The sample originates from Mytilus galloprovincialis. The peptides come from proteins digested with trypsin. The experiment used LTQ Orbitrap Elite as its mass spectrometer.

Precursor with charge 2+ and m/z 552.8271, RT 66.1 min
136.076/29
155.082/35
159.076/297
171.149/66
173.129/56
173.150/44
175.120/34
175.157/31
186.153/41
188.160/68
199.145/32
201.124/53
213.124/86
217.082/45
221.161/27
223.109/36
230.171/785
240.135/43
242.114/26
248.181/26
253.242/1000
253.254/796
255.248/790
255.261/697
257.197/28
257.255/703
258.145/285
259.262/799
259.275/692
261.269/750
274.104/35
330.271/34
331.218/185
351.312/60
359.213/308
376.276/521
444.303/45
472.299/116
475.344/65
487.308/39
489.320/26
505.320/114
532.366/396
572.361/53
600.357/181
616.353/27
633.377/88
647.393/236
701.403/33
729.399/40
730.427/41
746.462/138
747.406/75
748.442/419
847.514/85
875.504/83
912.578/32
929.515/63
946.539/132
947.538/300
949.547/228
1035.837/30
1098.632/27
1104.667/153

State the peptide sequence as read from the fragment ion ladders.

Converting the precursor at m/z 552.8271 (2+) to neutral mass gives 1103.640 Da.

Reading the y ions from the C-terminus, with water plus a proton (19.018) as the start:
y1 376.276: +357.258 = K(+229.16)
y2 475.344: +99.068 = V
y3 532.366: +57.022 = G
y4 647.393: +115.027 = D
y5 748.442: +101.049 = T
y6 847.514: +99.072 = V
Remainder from the last y ion to MH+: 257.13 = tentatively A + W, or R + T, order unknown

From a start of one proton (1.007), the b ions read from the N-terminal end:
b2 159.076: +158.069 = tentatively A + S, or G + T, order unknown
b3 258.145: +99.069 = V

Sequence with mass gaps: [158.069]VVTDGVK[TMT6plex].

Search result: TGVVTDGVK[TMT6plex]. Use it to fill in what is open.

158.069: TG, 158.069 by calculation
Calculated mass 1103.639 Da; observed 1103.640 Da.

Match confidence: high
Matched peaks:
376.276 y_1
475.344 y_2
532.366 y_3
647.393 y_4
748.442 y_5
847.514 y_6
159.076 b_2
258.145 b_3
730.427 y_5-H2O
240.135 b_3-H2O
230.171 cleaved tag